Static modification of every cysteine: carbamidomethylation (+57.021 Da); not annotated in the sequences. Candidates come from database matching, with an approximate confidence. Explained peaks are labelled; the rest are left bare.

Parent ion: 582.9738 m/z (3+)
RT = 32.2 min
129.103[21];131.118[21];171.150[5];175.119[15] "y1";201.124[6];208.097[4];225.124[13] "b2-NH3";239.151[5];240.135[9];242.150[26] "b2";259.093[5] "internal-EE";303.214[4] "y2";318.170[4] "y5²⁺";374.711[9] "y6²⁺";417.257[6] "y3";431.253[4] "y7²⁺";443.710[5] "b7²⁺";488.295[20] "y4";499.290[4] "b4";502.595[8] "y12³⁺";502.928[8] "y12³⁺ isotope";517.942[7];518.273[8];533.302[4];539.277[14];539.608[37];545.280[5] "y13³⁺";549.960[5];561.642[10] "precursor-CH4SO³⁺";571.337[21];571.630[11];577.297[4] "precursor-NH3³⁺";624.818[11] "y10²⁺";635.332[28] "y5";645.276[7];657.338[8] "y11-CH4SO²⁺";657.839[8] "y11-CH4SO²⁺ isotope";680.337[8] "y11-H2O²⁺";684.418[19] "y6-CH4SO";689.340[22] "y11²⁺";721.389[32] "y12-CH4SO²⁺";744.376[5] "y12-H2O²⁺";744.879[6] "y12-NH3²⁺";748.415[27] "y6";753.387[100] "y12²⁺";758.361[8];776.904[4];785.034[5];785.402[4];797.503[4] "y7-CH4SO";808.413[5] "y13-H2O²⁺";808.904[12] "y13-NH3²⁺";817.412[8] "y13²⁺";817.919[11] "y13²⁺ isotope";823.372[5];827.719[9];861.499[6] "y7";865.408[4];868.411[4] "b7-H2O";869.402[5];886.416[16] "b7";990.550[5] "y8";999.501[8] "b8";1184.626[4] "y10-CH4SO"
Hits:
1) IQKEEEEILM[+15.9949]ANKR (very strong, 99%)
Calculated mass: 1745.8982 Da
Intensity explained: 69%
From protein: Angiomotin (AMOT, Q4VCS5)
Position in protein: 727-740
Organism: Homo sapiens

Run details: Sample species: Homo sapiens. For digestion, trypsin was used. Fragmentation technique: HCD.